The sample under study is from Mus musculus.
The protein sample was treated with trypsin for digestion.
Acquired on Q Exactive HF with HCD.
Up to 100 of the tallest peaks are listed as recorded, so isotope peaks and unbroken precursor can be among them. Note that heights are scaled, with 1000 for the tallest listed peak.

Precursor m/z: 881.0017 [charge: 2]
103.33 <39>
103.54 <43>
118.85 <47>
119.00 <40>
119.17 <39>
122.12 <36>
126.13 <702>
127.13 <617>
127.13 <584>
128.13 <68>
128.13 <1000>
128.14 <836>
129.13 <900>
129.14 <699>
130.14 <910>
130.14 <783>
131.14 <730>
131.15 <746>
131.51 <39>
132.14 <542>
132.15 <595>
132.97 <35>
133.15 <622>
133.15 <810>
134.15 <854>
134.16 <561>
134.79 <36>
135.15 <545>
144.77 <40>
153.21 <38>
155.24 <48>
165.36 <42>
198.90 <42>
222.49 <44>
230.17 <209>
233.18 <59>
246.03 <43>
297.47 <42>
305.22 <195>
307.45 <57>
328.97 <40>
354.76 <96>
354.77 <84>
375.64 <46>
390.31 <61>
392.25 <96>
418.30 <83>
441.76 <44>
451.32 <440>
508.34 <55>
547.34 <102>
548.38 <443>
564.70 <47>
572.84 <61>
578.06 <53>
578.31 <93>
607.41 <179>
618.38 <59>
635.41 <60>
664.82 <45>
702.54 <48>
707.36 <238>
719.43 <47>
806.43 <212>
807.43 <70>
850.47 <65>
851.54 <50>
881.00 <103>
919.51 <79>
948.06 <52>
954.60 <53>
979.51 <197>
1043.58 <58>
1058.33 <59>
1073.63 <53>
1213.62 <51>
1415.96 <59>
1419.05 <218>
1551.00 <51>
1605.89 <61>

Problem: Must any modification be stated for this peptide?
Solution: Yes, it is modified: a TMTpro tag on the N-terminus and a TMTpro tag on K10.

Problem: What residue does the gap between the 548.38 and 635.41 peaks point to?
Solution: Peak-to-peak difference 87.03; matches serine (S), residue mass 87.03.

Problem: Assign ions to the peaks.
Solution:
451.32: y1 +K(+304.21)
548.38: y2 +P
635.41: y3 +S
418.30: b1 +(+304.21)-L
547.34: b2 +E
618.38: b3 +A
719.43: b4 +T
850.47: b5 +M
979.51: b6 +E
1213.62: b8 +FS
390.31: a1
881.00: prec++
305.22: cleaved tag
126.13: reporter ion
127.13: reporter ion
127.13: reporter ion
128.13: reporter ion
128.13: reporter ion
128.14: reporter ion
129.13: reporter ion
129.14: reporter ion
130.14: reporter ion
130.14: reporter ion
131.14: reporter ion
131.15: reporter ion
132.14: reporter ion
132.15: reporter ion
133.15: reporter ion
133.15: reporter ion
134.15: reporter ion
134.16: reporter ion
135.15: reporter ion

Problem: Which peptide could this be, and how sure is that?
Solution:
#1 (+304.21)-LEATMEFSPK(+304.21) | probable, 90%
Likely interfering peptide: (+304.21)-SADEVLFSGVK(+304.21), 2+, precursor 880.51. Ions: b3 578.31, y3 607.41, b4 707.36, b5 806.43, b6 919.51, y6 954.60